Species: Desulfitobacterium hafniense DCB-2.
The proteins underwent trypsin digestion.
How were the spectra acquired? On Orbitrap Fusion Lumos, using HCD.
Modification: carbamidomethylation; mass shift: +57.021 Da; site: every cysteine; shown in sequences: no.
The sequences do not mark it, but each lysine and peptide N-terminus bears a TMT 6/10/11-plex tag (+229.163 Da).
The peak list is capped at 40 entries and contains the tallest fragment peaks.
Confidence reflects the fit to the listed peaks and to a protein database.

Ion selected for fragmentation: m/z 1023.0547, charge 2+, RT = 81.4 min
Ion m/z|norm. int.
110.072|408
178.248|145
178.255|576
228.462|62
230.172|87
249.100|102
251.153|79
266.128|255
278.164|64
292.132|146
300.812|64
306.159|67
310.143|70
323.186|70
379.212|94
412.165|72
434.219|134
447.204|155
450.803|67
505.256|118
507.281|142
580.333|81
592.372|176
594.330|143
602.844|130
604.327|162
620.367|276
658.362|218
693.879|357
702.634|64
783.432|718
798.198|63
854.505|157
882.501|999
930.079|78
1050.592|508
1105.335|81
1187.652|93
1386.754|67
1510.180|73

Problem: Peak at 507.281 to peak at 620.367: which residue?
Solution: Taking the difference yields 113.086, in agreement with leucine or isoleucine (L/I), residue mass 113.084.

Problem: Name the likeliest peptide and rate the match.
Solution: {"YGGIYVPAHQAVIHQY": "99%"}

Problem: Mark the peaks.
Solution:
310.14: y2
447.20: y3
507.28: b3
620.37: b4
783.43: b5
882.50: b6
1050.59: b8
1187.65: b9
594.33: b9++
658.36: b10++
1386.75: b11
693.88: b11++
292.13: y2-H2O
592.37: a4
854.51: a6
251.15: internal IH
266.13: internal HQ
306.16: internal PAH
379.21: internal IHQ
434.22: internal PAHQ
505.26: internal PAHQA
604.33: internal PAHQAV
110.07: immonium H
230.17: tag ion

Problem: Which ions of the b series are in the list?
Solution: b3, b4, b5, b6, b8, b9, b10 and b11.

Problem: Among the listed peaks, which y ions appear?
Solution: y2 and y3.